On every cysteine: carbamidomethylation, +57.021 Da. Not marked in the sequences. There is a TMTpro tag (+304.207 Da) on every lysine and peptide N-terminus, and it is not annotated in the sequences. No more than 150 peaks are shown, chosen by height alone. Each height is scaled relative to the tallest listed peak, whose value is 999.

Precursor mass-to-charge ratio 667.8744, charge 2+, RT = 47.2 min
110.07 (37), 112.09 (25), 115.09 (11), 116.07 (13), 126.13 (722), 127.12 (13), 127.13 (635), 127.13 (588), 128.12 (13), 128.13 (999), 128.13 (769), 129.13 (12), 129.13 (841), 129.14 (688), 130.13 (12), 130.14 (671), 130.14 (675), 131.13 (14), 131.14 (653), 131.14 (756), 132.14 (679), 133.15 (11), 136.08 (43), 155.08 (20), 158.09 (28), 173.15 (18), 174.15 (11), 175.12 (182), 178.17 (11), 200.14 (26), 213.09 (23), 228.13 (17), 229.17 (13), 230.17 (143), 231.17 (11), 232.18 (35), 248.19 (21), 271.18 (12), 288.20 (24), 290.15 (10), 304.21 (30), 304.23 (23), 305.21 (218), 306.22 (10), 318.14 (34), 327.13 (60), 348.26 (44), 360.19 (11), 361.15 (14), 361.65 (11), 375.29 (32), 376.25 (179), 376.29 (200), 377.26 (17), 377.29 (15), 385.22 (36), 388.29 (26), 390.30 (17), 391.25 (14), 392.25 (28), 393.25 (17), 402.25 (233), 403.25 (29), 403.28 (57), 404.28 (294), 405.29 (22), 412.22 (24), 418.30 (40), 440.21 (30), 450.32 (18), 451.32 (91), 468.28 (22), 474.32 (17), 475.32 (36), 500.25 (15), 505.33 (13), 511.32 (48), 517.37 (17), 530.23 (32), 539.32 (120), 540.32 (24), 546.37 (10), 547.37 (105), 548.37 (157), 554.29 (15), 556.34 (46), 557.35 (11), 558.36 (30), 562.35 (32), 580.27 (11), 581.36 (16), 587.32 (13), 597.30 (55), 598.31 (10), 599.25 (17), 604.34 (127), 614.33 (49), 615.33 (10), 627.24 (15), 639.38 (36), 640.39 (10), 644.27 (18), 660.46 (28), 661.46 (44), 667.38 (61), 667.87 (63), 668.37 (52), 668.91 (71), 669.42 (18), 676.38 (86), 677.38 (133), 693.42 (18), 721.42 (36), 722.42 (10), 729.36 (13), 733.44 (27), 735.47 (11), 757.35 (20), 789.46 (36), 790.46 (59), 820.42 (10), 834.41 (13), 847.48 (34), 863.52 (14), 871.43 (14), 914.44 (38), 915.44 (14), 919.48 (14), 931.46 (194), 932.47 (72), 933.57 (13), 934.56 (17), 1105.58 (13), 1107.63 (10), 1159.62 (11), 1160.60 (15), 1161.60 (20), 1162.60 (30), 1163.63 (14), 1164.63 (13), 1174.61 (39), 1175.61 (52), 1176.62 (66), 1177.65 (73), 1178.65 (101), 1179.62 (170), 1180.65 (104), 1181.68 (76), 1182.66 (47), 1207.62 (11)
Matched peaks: 112.09 (Imm-R-NH3), 126.13 (reporter ion), 127.12 (reporter ion), 127.13 (reporter ion), 127.13 (reporter ion), 128.12 (reporter ion), 128.13 (reporter ion), 128.13 (reporter ion), 129.13 (reporter ion), 129.13 (reporter ion), 129.14 (reporter ion), 130.13 (reporter ion), 130.14 (reporter ion), 130.14 (reporter ion), 131.13 (reporter ion), 131.14 (reporter ion), 131.14 (reporter ion), 132.14 (reporter ion), 133.15 (reporter ion), 136.08 (Imm-Y), 158.09 (y1-NH3), 175.12 (y1), 271.18 (y2-NH3), 288.20 (y2), 305.21 (intact tag), 306.22 (intact tag iso1), 318.14 (PGY internal), 327.13 (PDN internal), 376.29 (a1), 377.29 (a1 iso1), 385.22 (y3-NH3), 402.25 (y3), 403.25 (y3 iso1), 404.28 (b1), 405.29 (b1 iso1), 440.21 (PDNI internal), 500.25 (y4-NH3), 530.23 (PGYPD internal), 558.36 (b3), 597.30 (y5-NH3), 598.31 (y5-NH3 iso1), 614.33 (y5), 615.33 (y5 iso1), 644.27 (PGYPDN internal), 667.87 (prec++), 668.37 (prec++ iso1), 693.42 (a4), 721.42 (b4), 722.42 (b4 iso1), 834.41 (y7), 914.44 (y8-NH3), 915.44 (y8-NH3 iso1), 931.46 (y8), 932.47 (y8 iso1)
Likeliest peptide: VPGYPDNIR (high, 99%)
Molecular formula: C54[13C]7H96N14[15N]2O17
Theoretical neutral mass: 1333.7315 Da
Precursor error: +2.1 ppm
Share of listed intensity explained: 75%
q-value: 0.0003
Neutral mass: 1333.734 Da

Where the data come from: Species: Arabidopsis thaliana. Conditions of this sample: material: seedlings; medium: MS solid medium. Enzymatic digestion was performed using trypsin. Which instrument and fragmentation? Q Exactive HF and HCD.